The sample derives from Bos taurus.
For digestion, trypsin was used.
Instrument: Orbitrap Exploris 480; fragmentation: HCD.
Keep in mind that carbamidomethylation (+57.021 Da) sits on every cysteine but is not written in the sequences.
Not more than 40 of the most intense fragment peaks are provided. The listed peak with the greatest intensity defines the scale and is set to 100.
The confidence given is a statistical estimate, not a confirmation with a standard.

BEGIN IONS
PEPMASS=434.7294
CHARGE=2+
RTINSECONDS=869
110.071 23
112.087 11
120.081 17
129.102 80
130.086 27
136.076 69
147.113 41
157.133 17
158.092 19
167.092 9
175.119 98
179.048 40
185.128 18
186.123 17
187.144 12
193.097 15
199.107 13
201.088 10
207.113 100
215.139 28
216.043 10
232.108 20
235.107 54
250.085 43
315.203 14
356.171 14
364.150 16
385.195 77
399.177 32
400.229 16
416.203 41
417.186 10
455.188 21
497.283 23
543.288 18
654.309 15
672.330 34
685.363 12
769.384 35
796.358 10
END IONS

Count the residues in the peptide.
8 residues.

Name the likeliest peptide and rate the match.
VPENNPAK, probability 0.99

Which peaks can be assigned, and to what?
  129.102 y1-H2O
  130.086 y1-NH3
  147.113 y1
  315.203 y3
  385.195 y7++
  455.188 internal-PENN
  543.288 y5
  672.330 y6
  769.384 y7

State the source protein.
Junctional adhesion molecule A (F11R, Q9XT56), residues 39 to 46.

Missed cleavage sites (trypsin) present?
None were missed.

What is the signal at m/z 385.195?
You are looking at y7++ at m/z 385.195, which corresponds to the last 7 residues (PENNPAK), charge 2+.

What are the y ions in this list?
y1, y3, y5, y6 and y7.